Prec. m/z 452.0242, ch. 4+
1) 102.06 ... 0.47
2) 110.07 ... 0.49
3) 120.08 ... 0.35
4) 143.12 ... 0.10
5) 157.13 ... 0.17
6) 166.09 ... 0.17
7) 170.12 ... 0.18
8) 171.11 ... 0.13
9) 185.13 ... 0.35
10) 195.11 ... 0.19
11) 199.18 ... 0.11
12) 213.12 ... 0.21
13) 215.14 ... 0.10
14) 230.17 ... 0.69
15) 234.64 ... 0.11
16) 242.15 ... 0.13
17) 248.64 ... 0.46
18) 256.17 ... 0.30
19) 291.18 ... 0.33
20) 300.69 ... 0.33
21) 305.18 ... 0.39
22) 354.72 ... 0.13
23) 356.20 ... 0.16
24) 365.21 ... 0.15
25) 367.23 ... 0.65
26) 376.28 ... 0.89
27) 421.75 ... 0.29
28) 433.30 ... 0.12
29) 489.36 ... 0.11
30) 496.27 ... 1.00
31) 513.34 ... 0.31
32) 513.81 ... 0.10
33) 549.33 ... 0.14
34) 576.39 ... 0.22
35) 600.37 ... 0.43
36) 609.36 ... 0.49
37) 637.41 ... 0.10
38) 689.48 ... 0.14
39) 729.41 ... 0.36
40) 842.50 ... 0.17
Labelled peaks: 376.28 [y1 +K[TMT6plex]] | 513.34 [y2 +H] | 600.37 [y3 +S] | 300.69 [y3(2+)] | 729.41 [y4 +Q[Deamidated]] | 365.21 [y4(2+)] | 842.50 [y5 +I] | 421.75 [y5(2+)] | 513.81 [y7(2+) +AI] | 549.33 [y8(2+) +A] | 367.23 [b1 +[TMT6plex]-H] | 496.27 [b2 +E] | 248.64 [b2(2+)] | 609.36 [b3 +L] | 305.18 [b3(2+)] | 354.72 [b4(2+) +V] | 356.20 [y4-H2O(2+)] | 143.12 [internal-VA-CO] | 157.13 [internal-AI-CO] | 171.11 [internal-VA] | 185.13 [internal-AI] | 242.15 [internal-VAA] | 256.17 [internal-AAI] | 102.06 [immonium E] | 110.07 [immonium H] | 230.17 [whole tag]
Ranking: {"[TMT6plex]-HELVAAIIQ[Deamidated]SHK[TMT6plex]": "99%"}
Modifications: a TMT 6/10/11-plex tag on the N-terminus, deamidation on Q9 and a TMT 6/10/11-plex tag on K12
Monoisotopic mass: 1804.0613 Da
Cleavages seen: 10 of 11
From protein: Secernin 3 (SCRN3, I3JPS9)
Residues: 354-365
Taxon: Oreochromis niloticus
Measured neutral mass: 1804.068 Da

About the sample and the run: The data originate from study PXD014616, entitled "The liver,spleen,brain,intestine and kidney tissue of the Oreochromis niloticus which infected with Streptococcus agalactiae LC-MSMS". Derived from Oreochromis niloticus niloticus. The peptides result from digestion with trypsin. Acquisition details: instrument Q Exactive, fragmentation HCD.